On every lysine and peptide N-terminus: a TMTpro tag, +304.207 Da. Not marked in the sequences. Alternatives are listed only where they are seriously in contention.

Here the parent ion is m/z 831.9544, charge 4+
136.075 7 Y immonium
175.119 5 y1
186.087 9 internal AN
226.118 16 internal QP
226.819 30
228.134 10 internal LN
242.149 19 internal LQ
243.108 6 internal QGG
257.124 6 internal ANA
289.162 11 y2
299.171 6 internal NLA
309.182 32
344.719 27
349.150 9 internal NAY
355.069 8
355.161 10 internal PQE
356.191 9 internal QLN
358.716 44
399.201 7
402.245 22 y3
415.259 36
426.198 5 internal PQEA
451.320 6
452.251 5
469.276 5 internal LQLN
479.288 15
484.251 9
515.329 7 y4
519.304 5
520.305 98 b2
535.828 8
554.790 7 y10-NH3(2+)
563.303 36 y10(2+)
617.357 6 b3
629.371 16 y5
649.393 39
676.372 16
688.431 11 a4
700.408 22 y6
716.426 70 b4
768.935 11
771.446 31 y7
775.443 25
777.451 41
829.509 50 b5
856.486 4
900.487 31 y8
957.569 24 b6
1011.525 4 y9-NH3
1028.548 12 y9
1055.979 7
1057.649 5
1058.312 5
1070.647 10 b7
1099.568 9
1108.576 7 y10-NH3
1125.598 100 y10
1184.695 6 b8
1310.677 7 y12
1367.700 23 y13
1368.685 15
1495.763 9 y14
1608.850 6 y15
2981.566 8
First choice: TNPVLQLNLANAYLQGGQPQEAANILNR
How sure: 0.99
PTMs: only the fixed ones | Chemical formula: C139[13C]7H239N41[15N]2O45 | Calculated monoisotopic mass: 3323.7911 Da | Matched intensity: 64% | Bond coverage: 21 of 27 | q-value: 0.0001 | Neutral mass: 3323.788 Da | Residues the ladder does not order: T1-N2, L9-Y13, G17-Q18

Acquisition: The digestion used trypsin. The mass spectrometer was Orbitrap Fusion Lumos.